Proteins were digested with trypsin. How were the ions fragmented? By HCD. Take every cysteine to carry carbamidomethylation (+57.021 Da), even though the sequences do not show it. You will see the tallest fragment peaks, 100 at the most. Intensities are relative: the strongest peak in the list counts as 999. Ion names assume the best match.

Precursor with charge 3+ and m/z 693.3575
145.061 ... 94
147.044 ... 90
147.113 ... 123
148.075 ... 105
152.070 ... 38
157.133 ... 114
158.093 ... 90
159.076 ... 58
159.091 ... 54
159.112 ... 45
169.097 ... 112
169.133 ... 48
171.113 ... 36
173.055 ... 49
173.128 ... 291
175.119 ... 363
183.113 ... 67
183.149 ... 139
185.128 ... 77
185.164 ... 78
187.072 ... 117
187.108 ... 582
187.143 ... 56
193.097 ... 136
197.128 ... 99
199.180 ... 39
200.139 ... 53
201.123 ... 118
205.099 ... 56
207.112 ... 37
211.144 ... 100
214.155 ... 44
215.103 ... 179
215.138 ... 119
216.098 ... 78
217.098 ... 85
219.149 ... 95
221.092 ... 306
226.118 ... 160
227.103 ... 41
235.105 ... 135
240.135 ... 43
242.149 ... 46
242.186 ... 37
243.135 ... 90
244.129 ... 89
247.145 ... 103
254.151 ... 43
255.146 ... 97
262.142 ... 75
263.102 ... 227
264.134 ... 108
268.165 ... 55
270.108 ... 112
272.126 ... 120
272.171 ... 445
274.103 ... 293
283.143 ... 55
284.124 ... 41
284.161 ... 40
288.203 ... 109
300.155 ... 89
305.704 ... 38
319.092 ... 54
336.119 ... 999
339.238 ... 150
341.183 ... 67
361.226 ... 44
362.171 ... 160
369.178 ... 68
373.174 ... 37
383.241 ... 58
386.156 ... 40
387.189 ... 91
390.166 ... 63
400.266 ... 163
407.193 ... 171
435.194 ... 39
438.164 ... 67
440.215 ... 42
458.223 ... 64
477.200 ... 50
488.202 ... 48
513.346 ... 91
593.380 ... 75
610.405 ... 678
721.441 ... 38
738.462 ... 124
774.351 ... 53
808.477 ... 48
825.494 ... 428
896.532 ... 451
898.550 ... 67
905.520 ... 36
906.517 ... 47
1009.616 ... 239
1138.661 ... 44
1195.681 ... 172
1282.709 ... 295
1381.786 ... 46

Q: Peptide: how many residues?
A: 19 amino acid residues.

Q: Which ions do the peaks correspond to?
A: 175.119 -> y(1) +R, 272.171 -> y(2) +P, 400.266 -> y(3) +K, 513.346 -> y(4) +I, 610.405 -> y(5) +P, 305.704 -> y(5)(2+), 738.462 -> y(6) +Q, 825.494 -> y(7) +S, 896.532 -> y(8) +A, 1009.616 -> y(9) +L, 1138.661 -> y(10) +E, 1195.681 -> y(11) +G, 1282.709 -> y(12) +S, 1381.786 -> y(13) +V, 221.092 -> b(2) +YG, 336.119 -> b(3) +D, 158.093 -> y(1)-17, 255.146 -> y(2)-17, 383.241 -> y(3)-17, 593.380 -> y(5)-17, 721.441 -> y(6)-17, 361.226 -> y(6)-17(2+), 193.097 -> a(2), 145.061 -> int SG, 157.133 -> int LA-28, 159.076 -> int AS, 159.112 -> int VS-28, 169.097 -> int VS-18, 173.055 -> int GD, 183.149 -> int PI-28, 185.128 -> int LA, 187.072 -> int GE, 187.108 -> int VS, 211.144 -> int PI, 215.103 -> int DV, 215.138 -> int EL-28, 216.098 -> int SQ, 219.149 -> int VF-28, 226.118 -> int QP, 235.105 -> int FD-28, 242.186 -> int IK, 243.135 -> int EL, 244.129 -> int VSG, 247.145 -> int VF, 263.102 -> int FD, 272.126 -> int GDV, 274.103 -> int SGE, 300.155 -> int GEL, 339.238 -> int PIK, 362.171 -> int DVF, 373.174 -> int VSGE, 387.189 -> int SGEL, 477.200 -> int DVFD

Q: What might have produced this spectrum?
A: YGDVFDVSGELASQPIKPR
Confidence: very high